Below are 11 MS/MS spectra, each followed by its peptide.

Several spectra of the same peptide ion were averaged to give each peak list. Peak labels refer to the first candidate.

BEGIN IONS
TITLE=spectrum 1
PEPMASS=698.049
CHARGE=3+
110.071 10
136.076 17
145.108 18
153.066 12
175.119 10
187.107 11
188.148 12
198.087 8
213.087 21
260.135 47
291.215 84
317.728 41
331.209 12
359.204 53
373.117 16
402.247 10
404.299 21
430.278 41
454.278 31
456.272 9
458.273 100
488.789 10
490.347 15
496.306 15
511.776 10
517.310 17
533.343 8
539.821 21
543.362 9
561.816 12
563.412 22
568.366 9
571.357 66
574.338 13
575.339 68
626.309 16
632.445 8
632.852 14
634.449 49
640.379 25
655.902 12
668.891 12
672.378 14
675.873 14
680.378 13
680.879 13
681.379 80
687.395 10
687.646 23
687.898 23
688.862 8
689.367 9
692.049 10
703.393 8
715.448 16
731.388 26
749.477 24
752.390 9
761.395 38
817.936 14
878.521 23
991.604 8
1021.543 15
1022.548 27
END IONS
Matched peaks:
291.215  y1 +K(+144.10)
563.412  y2 +K(+144.10)
634.449  y3 +A
317.728  y3^2
749.477  y4 +D
878.521  y5 +E
991.604  y6 +L
496.306  y6^2
539.821  y7^2 +S
575.339  y8^2 +A
632.852  y9^2 +D
681.379  y10^2 +P
761.395  y11^2 +C(+57.02)
817.936  y12^2 +I
260.135  b1 +(+144.10)-D
359.204  b2 +V
458.273  b3 +V
571.357  b4 +I
731.388  b5 +C(+57.02)
672.378  y10-H2O^2
752.390  y11-H2O^2
331.209  a2
430.278  a3
543.362  a4
703.393  a5
692.049  prec-H2O^3
213.087  internal PD
373.117  internal C(+57.02)PD
145.108  whole tag
Possible sequences:
  (+144.10)-DVVIC(+57.02)PDASLEDAK(+144.10)K(+144.10) [0.99]
Formula: C82[13C]9H154N21[15N]3O29S
Intensity explained: 66%
Order not fixed by the main ion series: none

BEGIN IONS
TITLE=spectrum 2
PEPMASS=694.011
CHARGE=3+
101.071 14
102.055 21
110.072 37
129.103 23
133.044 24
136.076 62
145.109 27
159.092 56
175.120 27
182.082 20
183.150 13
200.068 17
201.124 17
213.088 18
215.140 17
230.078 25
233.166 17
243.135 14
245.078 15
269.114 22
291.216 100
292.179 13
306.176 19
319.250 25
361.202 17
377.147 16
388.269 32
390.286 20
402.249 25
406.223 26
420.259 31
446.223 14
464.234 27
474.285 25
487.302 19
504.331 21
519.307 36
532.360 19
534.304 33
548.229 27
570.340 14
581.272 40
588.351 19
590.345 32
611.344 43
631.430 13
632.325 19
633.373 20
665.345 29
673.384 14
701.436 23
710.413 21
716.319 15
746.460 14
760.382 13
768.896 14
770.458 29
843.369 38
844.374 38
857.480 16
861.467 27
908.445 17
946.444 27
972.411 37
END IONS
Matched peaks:
175.120  y1 +R
361.202  y2 +W
474.285  y3 +L
611.344  y4 +H
306.176  y4^2
710.413  y5 +V
857.480  y6 +F
292.179  b1 +(+144.10)-F
406.223  b2 +N
519.307  b3 +I
590.345  b4 +A
908.445  b7 +TC(+57.02)G
673.384  b5-H2O
102.055  imm. E
110.072  imm. H
133.044  imm. C(cam)
159.092  imm. W
145.109  whole tag
Possible sequences:
  (+144.10)-FNIATC(+57.02)GADEFVHLWR [0.99]
Formula: C92[13C]3H138N25[15N]O25S
Intensity explained: 29%
Order not fixed by the main ion series: T5-G7, A8-E10

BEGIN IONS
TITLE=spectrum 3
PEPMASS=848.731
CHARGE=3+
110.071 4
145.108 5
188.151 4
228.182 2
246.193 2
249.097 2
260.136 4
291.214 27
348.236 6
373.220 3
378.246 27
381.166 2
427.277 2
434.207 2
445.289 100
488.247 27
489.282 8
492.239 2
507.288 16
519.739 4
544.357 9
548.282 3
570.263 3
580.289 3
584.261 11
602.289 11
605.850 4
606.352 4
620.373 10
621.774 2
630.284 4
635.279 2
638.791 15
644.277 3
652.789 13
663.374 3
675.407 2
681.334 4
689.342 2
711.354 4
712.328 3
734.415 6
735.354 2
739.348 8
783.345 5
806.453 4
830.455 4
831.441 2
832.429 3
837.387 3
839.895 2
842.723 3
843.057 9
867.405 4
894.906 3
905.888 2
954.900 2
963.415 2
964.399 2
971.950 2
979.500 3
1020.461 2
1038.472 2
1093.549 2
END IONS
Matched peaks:
291.214  y1 +K(+144.10)
378.246  y2 +S
507.288  y3 +E
620.373  y4 +I
734.415  y5 +N
979.500  y7 +MN
1093.549  y8 +N
689.342  y10^2 +HF
971.950  y15^2
260.136  b1 +(+144.10)-D
373.220  b2 +I
488.247  b3 +D
602.289  b4 +N
739.348  b5 +H
867.405  b6 +Q
434.207  b6^2
1038.472  b8 +GN
519.739  b8^2
584.261  b9^2 +E
652.789  b10^2 +H
783.345  b12^2 +FN
905.888  b14^2 +MN
489.282  y3-H2O
830.455  y6-H2O
894.906  y14-NH3^2
1020.461  b8-H2O
644.277  b10-NH3^2
711.354  a5
842.723  prec-H2O^3
843.057  prec-NH3^3
110.071  imm. H
145.108  whole tag
Possible sequences:
  (+144.10)-DIDNHQGNEHFNMNNIESK(+144.10) [0.99]
Formula: C100[13C]6H162N32[15N]2O37S
Intensity explained: 54%
Order not fixed by the main ion series: G7-N8, M13-N14

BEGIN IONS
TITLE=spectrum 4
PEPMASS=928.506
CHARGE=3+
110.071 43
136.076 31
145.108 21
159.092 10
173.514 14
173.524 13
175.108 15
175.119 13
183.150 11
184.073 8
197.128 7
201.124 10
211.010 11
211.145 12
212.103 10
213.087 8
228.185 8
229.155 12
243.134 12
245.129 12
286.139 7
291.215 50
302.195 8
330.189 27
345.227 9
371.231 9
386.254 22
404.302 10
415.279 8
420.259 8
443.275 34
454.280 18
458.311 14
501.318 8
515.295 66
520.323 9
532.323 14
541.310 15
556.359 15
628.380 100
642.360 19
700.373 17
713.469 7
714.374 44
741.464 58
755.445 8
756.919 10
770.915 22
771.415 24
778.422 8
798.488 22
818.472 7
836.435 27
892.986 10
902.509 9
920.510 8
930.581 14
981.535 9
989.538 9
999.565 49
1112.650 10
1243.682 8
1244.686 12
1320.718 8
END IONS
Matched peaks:
291.215  y1 +K(+144.10)
454.280  y2 +Y
541.310  y3 +S
642.360  y4 +T
755.445  y5 +I
902.509  y6 +F
999.565  y7 +P
1112.650  y8 +L
1243.682  y9 +M
330.189  b3 +(+144.10)-GGA
443.275  b4 +L
556.359  b5 +L
989.538  b10
714.374  b14^2
770.915  b15^2 +L
836.435  b16^2 +M
892.986  b17^2 +L
302.195  a3
415.279  a4
183.150  internal LP-CO
211.145  internal LP
212.103  internal GPG
245.129  internal LM
110.071  imm. H
136.076  imm. Y
145.108  whole tag
771.415  b15^2 isotope
Possible sequences:
  (+144.10)-GGALLTSTSGPGFHLMLPFITSYK(+144.10) [0.99]
Formula: C124[13C]6H203N29[15N]2O34S
Intensity explained: 48%
Order not fixed by the main ion series: G1-A3, T6-G10, P11-H14

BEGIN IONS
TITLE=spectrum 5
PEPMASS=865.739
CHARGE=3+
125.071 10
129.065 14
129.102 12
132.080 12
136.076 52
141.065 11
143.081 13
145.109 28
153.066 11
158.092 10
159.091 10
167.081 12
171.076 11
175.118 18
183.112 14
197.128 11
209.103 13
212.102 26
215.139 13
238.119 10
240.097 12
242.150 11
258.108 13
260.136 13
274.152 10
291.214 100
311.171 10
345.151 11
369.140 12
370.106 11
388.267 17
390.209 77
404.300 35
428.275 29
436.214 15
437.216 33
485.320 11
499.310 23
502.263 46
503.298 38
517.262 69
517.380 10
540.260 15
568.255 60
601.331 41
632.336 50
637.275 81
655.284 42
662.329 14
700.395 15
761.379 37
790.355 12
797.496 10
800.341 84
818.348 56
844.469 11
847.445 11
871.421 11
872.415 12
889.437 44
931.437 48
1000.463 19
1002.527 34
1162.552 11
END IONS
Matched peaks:
175.118  y1 +R
390.209  y3 +SQ
503.298  y4 +I
632.336  y5 +E
761.379  y6 +E
889.437  y7 +Q
1002.527  y8 +L
1162.552  y9 +C(+57.02)
274.152  b1 +(+144.10)-E
437.216  b2 +Y
568.255  b3 +M
655.284  b4 +S
818.348  b5 +Y
931.437  b6 +L
158.092  y1-NH3
871.421  y7-H2O
872.415  y7-NH3
436.214  y7-H2O^2
637.275  b4-H2O
800.341  b5-H2O
540.260  a3
790.355  a5
197.128  internal TL-H2O
215.139  internal TL
240.097  internal QE-H2O
242.150  internal LQ
258.108  internal QE
136.076  imm. Y
145.109  whole tag
Possible sequences:
  (+144.10)-EYMSYLC(+57.02)TLQC(+57.02)LQEEISQR [0.99]
Formula: C107[13C]3H175N28[15N]O37S3
Intensity explained: 57%
Order not fixed by the main ion series: C7-Q10, S17-Q18

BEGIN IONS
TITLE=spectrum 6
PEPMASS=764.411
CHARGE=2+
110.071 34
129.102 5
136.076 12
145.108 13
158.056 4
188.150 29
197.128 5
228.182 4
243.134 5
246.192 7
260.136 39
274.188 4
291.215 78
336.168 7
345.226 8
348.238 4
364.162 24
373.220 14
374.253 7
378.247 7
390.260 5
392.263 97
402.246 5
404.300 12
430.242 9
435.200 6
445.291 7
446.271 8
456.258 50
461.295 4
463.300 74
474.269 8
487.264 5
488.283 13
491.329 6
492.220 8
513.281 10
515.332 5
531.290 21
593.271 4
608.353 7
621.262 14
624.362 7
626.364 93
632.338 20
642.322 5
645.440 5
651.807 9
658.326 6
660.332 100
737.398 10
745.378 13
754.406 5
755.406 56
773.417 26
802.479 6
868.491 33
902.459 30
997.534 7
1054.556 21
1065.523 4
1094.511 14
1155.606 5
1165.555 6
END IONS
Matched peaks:
291.215  y1 +K(+144.10)
392.263  y2 +T
463.300  y3 +A
626.364  y4 +Y
755.406  y5 +E
868.491  y6 +L
997.534  y7 +E
1054.556  y8 +G
1155.606  y9 +T
260.136  b1 +(+144.10)-D
373.220  b2 +L
474.269  b3 +T
531.290  b4 +G
660.332  b5 +E
773.417  b6 +L
902.459  b7 +E
1065.523  b8 +Y
274.188  y1-NH3
374.253  y2-H2O
445.291  y3-H2O
608.353  y4-H2O
737.398  y5-H2O
456.258  b3-H2O
513.281  b4-H2O
642.322  b5-H2O
345.226  a2
446.271  a3
632.338  a5
243.134  internal EL
136.076  imm. Y
145.108  whole tag
Possible sequences:
  (+144.10)-DLTGELEYATK(+144.10) [0.99]
Formula: C62[13C]6H110N14[15N]2O23
Intensity explained: 75%
Order not fixed by the main ion series: none

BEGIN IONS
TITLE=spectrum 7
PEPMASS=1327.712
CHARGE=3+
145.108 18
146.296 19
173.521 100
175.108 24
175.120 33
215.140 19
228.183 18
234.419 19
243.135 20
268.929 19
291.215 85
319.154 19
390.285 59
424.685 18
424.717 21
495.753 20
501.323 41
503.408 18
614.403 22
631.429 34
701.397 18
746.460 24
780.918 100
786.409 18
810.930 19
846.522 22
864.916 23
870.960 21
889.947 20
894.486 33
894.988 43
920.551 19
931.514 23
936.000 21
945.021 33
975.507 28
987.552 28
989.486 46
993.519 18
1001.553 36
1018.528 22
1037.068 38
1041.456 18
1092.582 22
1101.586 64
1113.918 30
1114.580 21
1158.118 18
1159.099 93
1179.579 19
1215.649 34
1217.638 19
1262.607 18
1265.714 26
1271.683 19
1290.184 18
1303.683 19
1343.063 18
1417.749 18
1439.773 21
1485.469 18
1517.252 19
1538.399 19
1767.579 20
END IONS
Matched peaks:
291.215  y1 +K(+144.10)
390.285  y2 +V
631.429  y4 +QI
746.460  y5 +D
989.486  b7
780.918  b11^2
894.486  b13^2 +LN
945.021  b14^2 +T
1001.553  b15^2 +L
1037.068  b16^2 +A
1101.586  b17^2 +E
1159.099  b18^2 +D
1215.649  b19^2 +L
614.403  y4-NH3
936.000  b14-H2O^2
1092.582  b17-H2O^2
215.140  internal TL
501.323  internal LK(+144.10)D
145.108  whole tag
894.988  b13^2 isotope
Possible sequences:
  (+144.10)-EMLAREDALK(+144.10)DLNTLAEDLLSSGTFNVDQIVK(+144.10) [0.90]
Formula: C165[13C]9H290N43[15N]3O57S
Intensity explained: 47%
Order not fixed by the main ion series: E1-D7, A8-D11, L12-N13, L20-V27, Q29-I30

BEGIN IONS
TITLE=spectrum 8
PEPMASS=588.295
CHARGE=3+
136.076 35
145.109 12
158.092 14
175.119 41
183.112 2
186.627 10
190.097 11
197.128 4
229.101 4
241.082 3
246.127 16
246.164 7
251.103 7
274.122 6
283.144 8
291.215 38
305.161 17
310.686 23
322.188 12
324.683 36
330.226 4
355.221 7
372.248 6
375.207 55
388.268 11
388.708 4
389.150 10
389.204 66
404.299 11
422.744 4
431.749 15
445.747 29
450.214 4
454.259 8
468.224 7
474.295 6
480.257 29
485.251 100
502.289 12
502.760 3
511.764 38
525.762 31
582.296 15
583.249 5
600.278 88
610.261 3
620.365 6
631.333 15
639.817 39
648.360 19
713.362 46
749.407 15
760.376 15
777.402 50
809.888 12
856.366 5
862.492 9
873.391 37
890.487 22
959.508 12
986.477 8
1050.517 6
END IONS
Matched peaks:
175.119  y1 +R
322.188  y2 +F
485.251  y3 +Y
600.278  y4 +D
713.362  y5 +I
873.391  y6 +C(+57.02)
986.477  y7 +L
372.248  b2 +(+144.10)-AR
186.627  b2^2
648.360  b4 +FE
324.683  b4^2
777.402  b5 +E
389.204  b5^2
890.487  b6 +L
445.747  b6^2
1050.517  b7 +C(+57.02)
525.762  b7^2
639.817  b9^2 +ID
158.092  y1-NH3
305.161  y2-NH3
468.224  y3-NH3
583.249  y4-NH3
856.366  y6-NH3
355.221  b2-NH3
502.289  b3-NH3
631.333  b4-NH3
760.376  b5-NH3
620.365  a4
749.407  a5
862.492  a6
246.127  internal LC(+57.02)-CO
274.122  internal LC(+57.02)
389.150  internal C(+57.02)ID
136.076  imm. Y
145.109  whole tag
Possible sequences:
  (+144.10)-ARFEELC(+57.02)IDYFR [0.99]
Formula: C77[13C]3H119N20[15N]O22S
Intensity explained: 71%
Order not fixed by the main ion series: A1-R2, F3-E4

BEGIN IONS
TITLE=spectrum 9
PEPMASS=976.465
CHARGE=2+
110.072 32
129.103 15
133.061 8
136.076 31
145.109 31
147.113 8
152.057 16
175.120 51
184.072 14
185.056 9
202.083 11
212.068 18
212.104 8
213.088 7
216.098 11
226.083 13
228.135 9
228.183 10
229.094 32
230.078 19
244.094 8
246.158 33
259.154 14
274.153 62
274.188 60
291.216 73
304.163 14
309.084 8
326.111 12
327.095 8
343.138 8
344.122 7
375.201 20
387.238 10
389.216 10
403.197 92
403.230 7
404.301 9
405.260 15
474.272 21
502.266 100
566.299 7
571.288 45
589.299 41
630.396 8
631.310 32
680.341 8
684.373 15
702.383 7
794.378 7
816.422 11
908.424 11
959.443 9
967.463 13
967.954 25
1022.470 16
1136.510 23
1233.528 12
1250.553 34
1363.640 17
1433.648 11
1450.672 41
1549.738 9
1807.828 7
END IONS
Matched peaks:
175.120  y1 +R
304.163  y2 +E
403.230  y3 +V
566.299  y4 +Y
680.341  y5 +N
794.378  y6 +N
908.424  y7 +N
1022.470  y8 +N
1136.510  y9 +N
1250.553  y10 +N
1363.640  y11 +L
1450.672  y12 +S
274.153  b1 +(+144.10)-E
403.197  b2 +E
502.266  b3 +V
589.299  b4 +S
702.383  b5 +L
816.422  b6 +N
1233.528  y10-NH3
1433.648  y12-NH3
571.288  b4-H2O
684.373  b5-H2O
246.158  a1
375.201  a2
474.272  a3
967.463  prec-H2O^2
967.954  prec-NH3^2
228.135  internal LN
229.094  internal NN
343.138  internal NNN
136.076  imm. Y
145.109  whole tag
Possible sequences:
  (+144.10)-EEVSLNNNNNNYVER [0.99]
Formula: C77[13C]3H126N25[15N]O31
Intensity explained: 63%
Order not fixed by the main ion series: none

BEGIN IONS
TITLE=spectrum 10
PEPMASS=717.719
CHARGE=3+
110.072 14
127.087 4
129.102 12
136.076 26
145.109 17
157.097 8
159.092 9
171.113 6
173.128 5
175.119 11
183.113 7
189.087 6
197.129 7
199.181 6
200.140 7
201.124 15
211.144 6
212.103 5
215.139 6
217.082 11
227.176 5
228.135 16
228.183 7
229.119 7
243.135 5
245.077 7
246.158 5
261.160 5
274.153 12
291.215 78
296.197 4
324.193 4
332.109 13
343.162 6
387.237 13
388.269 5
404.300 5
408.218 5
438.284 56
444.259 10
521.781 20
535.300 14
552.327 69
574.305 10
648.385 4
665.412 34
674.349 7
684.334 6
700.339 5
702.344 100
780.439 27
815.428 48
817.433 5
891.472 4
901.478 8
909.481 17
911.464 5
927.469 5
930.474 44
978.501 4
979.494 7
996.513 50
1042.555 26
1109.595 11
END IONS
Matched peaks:
291.215  y1 +K(+144.10)
438.284  y2 +F
552.327  y3 +N
665.412  y4 +I
780.439  y5 +D
909.481  y6 +E
996.513  y7 +S
1109.595  y8 +L
274.153  b1 +(+144.10)-E
387.237  b2 +L
444.259  b3 +G
702.344  b5 +EE
815.428  b6 +L
1042.555  b8 +NL
535.300  y3-NH3
648.385  y4-NH3
891.472  y6-H2O
978.501  y7-H2O
979.494  y7-NH3
684.334  b5-H2O
911.464  b7-H2O
246.158  a1
674.349  a5
171.113  internal LG
173.128  internal LS-CO
183.113  internal LS-H2O
189.087  internal SE-CO
199.181  internal LL-CO
200.140  internal LN-CO
201.124  internal LS
215.139  internal EL-CO
217.082  internal SE
227.176  internal LL
228.135  internal LN
229.119  internal DI
243.135  internal EL
245.077  internal ED
332.109  internal SED
343.162  internal DIN
145.109  whole tag
Possible sequences:
  (+144.10)-ELGEELNLLSEDINFK(+144.10) [0.99]
Formula: C90[13C]6H155N21[15N]2O32
Intensity explained: 76%
Order not fixed by the main ion series: N7-L8

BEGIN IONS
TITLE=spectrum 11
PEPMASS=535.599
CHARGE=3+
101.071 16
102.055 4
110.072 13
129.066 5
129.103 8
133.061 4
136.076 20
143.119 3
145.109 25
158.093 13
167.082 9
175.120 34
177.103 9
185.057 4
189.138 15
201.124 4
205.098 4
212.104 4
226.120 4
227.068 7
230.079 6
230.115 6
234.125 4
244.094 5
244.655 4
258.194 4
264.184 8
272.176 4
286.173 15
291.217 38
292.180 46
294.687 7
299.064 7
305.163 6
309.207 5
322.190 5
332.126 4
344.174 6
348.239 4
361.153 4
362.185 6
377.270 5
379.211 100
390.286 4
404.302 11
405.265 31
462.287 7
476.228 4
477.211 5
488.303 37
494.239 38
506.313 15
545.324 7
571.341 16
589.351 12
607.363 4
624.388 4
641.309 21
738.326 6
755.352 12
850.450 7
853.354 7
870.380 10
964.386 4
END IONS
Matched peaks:
175.120  y1 +R
322.190  y2 +F
379.211  y3 +G
494.239  y4 +D
641.309  y5 +F
755.352  y6 +N
870.380  y7 +D
292.180  b1 +(+144.10)-F
405.265  b2 +I
506.313  b3 +T
607.363  b4 +T
850.450  b6 +QD
158.093  y1-NH3
305.163  y2-NH3
362.185  y3-NH3
476.228  y4-H2O
477.211  y4-NH3
738.326  y6-NH3
853.354  y7-NH3
488.303  b3-H2O
589.351  b4-H2O
264.184  a1
377.270  a2
177.103  internal GF-CO
205.098  internal GF
212.104  internal TQ-H2O
230.079  internal DN
230.115  internal TQ
244.094  internal QD
101.071  imm. Q
145.109  whole tag
Possible sequences:
  (+144.10)-FITTQDNFDGFR [0.99]
Formula: C70[13C]3H105N18[15N]O22
Intensity explained: 66%
Order not fixed by the main ion series: none

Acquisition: The sample analysed here came from Plasmodium falciparum. Fragmentation type: HCD.